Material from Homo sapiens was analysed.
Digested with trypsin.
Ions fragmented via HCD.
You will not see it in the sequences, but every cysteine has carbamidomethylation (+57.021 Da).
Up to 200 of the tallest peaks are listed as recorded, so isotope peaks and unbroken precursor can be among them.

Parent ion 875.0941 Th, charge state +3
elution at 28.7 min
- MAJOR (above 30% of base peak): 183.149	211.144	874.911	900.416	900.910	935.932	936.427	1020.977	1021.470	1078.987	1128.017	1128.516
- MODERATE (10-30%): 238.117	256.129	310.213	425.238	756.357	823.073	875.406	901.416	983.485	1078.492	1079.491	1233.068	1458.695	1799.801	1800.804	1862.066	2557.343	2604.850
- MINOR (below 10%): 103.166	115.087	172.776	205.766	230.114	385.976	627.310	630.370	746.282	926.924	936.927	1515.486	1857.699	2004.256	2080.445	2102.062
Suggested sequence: GTPIVDGLAPEDMSKEQVEEHVSR, 90%
Modifications: none
Molecular formula: C110H179N31O41S
Theoretical neutral mass: 2622.2595 Da
Error: +0.4 ppm
Share of listed intensity explained: 80%
Source protein: Dynein regulatory complex subunit 4 (GAS8, O95995)
Location: 14-37
Neutral mass: 2622.260 Da
Fragment assignments: internal-PI-CO at 183.149, internal-PI at 211.144, b3-H2O at 238.117, b3 at 256.129, internal-PIV at 310.213, internal-PIVD at 425.238, y5 at 627.310, y6 at 756.357, y15^2 at 900.416, y15^2+i at 900.910, y15^2+2i at 901.416, y16-H2O^2 at 926.924, y16^2 at 935.932, y16^2+i at 936.427, y16^2+2i at 936.927, y8 at 983.485, y18^2 at 1020.977, y18^2+i at 1021.470, y19^2 at 1078.492, y19^2+i at 1078.987, y19^2+2i at 1079.491, y20^2 at 1128.017, y20^2+i at 1128.516, y12 at 1458.695, y15 at 1799.801, y15+i at 1800.804